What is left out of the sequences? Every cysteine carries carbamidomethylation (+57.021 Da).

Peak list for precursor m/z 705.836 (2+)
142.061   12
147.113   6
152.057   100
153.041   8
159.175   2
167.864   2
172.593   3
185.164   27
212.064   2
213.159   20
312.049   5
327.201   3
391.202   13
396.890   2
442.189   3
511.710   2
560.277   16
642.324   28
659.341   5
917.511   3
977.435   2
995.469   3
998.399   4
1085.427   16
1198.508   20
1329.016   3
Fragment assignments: {"147.113": "y1", "185.164": "a2", "213.159": "b2", "998.399": "y8", "1085.427": "y9", "1198.508": "y10"}
Matches:
  LVLSADEEDEYK 90%
Mods: none; Molecular formula: C61H95N13O25; Calculated mass: 1409.6562 Da; Bonds covered: 4 of 11; From protein: Helicase SKI2W (skih-2, Q19103); Organism: Caenorhabditis elegans

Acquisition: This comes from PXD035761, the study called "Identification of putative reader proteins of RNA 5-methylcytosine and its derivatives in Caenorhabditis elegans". Organism of origin: Caenorhabditis elegans. Recorded for this sample: material: whole worm lysate, RNA bait pulldown; time: gravid adult; medium: NGM plates with E. coli HB101. Proteins were proteolysed with trypsin. Spectra from Q Exactive. Fragment peaks have been charge-reduced to 1+ wherever their charge could be determined.